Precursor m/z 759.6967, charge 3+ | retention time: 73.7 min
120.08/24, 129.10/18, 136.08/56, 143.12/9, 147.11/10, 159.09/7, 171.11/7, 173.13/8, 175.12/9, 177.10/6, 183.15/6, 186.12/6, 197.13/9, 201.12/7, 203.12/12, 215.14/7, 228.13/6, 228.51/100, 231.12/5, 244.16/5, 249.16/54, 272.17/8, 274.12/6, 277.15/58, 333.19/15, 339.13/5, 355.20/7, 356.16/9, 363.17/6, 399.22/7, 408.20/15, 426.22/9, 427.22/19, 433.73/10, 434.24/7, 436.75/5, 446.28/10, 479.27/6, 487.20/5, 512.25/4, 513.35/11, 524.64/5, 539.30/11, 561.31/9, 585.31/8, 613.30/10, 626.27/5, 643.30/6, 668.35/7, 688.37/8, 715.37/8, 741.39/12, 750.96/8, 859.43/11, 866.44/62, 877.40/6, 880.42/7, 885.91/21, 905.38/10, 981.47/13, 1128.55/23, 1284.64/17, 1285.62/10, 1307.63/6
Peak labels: 120.08 = imm. F; 136.08 = imm. Y; 175.12 = y(1); 197.13 = int(VP); 203.12 = int(MV-CO); 231.12 = int(MV); 249.16 = a(2); 277.15 = b(2); 356.16 = int(PSGN); 408.20 = b(3); 426.22 = y(3); 433.73 = y(7)++; 539.30 = y(4); 668.35 = y(5); 866.44 = y(7); 877.40 = y(16)-NH3++; 885.91 = y(16)++; 981.47 = y(8); 1128.55 = y(9); 1284.64 = y(11)
Candidates:
* YIMVPSGNMGVFDPTEIHNR | confident
Monoisotopic mass: 2276.0718 Da; Explained intensity: 49%; Backbone bonds with an ion: 11 of 19; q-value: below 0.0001; Source protein: Protein cornichon homolog 4 (CNIH4, Q9P003); Residues: 85-104; Species: Homo sapiens; Neutral mass: 2276.068 Da; Stretches of unproven order: Y1-I2, P5-M9, G10-V11, P14-T15, H18-N19

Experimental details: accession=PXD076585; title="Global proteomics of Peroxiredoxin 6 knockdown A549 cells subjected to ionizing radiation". Organism of origin: Homo sapiens. Recorded for this sample: strain: A549; material: cells. Proteolysis: trypsin. Data were collected with HCD fragmentation on Orbitrap Exploris 480.